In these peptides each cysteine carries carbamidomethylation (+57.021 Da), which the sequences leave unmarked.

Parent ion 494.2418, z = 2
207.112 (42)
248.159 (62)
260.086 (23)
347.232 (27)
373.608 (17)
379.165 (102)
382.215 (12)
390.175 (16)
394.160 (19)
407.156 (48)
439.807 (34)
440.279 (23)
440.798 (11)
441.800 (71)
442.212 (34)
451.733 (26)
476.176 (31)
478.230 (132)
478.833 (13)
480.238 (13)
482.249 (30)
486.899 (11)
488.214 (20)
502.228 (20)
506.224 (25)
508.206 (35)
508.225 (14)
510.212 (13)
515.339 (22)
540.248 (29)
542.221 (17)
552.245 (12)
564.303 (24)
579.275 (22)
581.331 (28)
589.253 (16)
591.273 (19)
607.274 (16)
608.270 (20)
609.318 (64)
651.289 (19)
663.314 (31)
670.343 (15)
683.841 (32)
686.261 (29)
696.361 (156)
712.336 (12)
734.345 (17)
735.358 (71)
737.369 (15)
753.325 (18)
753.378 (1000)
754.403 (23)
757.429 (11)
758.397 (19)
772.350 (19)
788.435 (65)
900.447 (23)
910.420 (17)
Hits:
#1 SFGSDFVTK, probability 0.99
Modified residues: none
Bond coverage: 6 of 8
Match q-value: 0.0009
Species: Flavobacterium johnsoniae
Observed mass: 986.469 Da
Residues the ladder does not order: D5-F6, T8-K9
Fragment matches: 207.11 a2, 248.16 y2, 260.09 GSD internal, 347.23 y3, 379.17 b4, 407.16 FGSD internal, 442.21 y8-NH3++, 476.18 b5-H2O, 609.32 y5, 696.36 y6, 735.36 y7-H2O, 753.38 y7, 900.45 y8

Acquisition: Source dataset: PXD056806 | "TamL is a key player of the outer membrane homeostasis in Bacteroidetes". Sample: Flavobacterium johnsoniae. The sample: medium: CYE medium. Digestion enzyme: trypsin. Note that the instrument was timsTOF Pro.